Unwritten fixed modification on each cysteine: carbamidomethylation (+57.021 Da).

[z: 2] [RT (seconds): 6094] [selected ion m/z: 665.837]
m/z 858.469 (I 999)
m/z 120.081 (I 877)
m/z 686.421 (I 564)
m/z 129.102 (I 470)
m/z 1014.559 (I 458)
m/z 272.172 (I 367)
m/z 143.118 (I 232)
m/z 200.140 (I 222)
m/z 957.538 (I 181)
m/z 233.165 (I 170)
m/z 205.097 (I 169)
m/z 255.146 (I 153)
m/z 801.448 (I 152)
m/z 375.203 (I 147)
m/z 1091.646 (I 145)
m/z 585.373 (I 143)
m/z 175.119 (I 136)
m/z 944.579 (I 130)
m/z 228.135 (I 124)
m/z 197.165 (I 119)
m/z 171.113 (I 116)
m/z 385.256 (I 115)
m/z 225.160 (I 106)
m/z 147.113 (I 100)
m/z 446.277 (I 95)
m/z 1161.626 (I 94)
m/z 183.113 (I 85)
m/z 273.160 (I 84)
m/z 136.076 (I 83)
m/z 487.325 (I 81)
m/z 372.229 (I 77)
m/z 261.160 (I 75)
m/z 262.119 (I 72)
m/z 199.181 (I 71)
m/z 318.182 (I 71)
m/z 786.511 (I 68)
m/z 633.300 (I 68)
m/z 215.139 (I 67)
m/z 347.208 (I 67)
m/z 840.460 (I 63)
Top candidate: NLDEILSHFDK (fairly confident, 90%)
Modifications: none; Explained intensity: 24%; Bonds covered: 3 of 10; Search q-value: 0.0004; Stretches of unproven order: N1-L2, D3-L6, S7-D10
Labelled peaks: y1 = 147.11 | y5 = 633.30 | b2 = 228.14 | y1-H2O = 129.10 | a2 = 200.14 | immonium F = 120.08
Another precursor seems to contribute: GLFGVGDTSIIPR, charge 2, m/z 666.37; its peaks: b2 = 171.11 | y1 = 175.12 | y2 = 272.17 | b3 = 318.18 | b4 = 375.20 | y3 = 385.26 | y5 = 585.37 | y6 = 686.42 | y7 = 801.45 | y8 = 858.47 | y9 = 957.54 | y10 = 1014.56 | y11 = 1161.63

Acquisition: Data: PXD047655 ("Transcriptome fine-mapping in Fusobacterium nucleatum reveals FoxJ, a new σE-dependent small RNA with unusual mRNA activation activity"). Source organism: Fusobacterium nucleatum subsp. nucleatum ATCC 23726. Sample details: strain: ATCC 23726; material: cells; genome: NZ_CP028109.1. Digestion protease: trypsin. How were the spectra acquired? On Orbitrap Fusion, using HCD.